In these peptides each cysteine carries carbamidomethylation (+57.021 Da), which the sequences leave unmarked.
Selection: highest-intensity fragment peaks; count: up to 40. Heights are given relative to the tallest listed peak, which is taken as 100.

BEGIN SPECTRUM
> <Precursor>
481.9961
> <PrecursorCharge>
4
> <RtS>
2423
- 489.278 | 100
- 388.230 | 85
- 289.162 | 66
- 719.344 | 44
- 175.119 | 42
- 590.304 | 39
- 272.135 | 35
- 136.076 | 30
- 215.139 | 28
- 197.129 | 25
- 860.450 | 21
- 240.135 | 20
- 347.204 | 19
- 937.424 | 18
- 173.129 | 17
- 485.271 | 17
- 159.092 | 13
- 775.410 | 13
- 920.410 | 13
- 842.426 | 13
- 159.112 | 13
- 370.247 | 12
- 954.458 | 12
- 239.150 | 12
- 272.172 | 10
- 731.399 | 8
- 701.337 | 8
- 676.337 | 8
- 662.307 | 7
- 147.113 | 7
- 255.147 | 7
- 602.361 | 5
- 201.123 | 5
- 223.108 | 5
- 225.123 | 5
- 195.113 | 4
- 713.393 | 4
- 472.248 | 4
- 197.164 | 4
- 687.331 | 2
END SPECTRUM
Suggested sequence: KQLN(deam)SDSYKEELTVNR - 98%
Modified residues: deamidation on N4; Precursor mass error: +0.8 ppm; Bond coverage: 11 of 15; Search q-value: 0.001; Observed mass: 1923.955 Da
Ion assignments: y(4)+ (489.278), y(3)+ (388.230), y(2)+ (289.162), y(1)+ (175.119), y(2)-NH3+ (272.135), immonium Y (136.076), int(LT) (215.139), int(LT-H2O) (197.129), y(7)+ (860.450), b(2)-NH3+ (240.135), b(8)+ (937.424), int(TV-CO) (173.129), b(4)+ (485.271), b(3)+ (370.247), b(2)-H2O+ (239.150), y(6)+ (731.399), b(11)++ (662.307), y(5)+ (602.361), int(TV) (201.123), y(6)-H2O+ (713.393), y(4)-NH3+ (472.248), b(6)+ (687.331)

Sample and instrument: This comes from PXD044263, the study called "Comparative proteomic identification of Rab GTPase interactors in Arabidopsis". This sample is of Arabidopsis thaliana origin. Recorded for this sample: strain: Col-0; material: roots; treatment: naphthyl acetic acid; dose: 5 µM; time: 3 days after treatment (17 days growth); medium: 0.3x Murashige and Skoog, 1% sucrose, liquid; extract: anti-GFP co-immunoprecipitation of crosslinked microsomes. Digestion of the proteins employed trypsin. The experiment used Q Exactive as its mass spectrometer.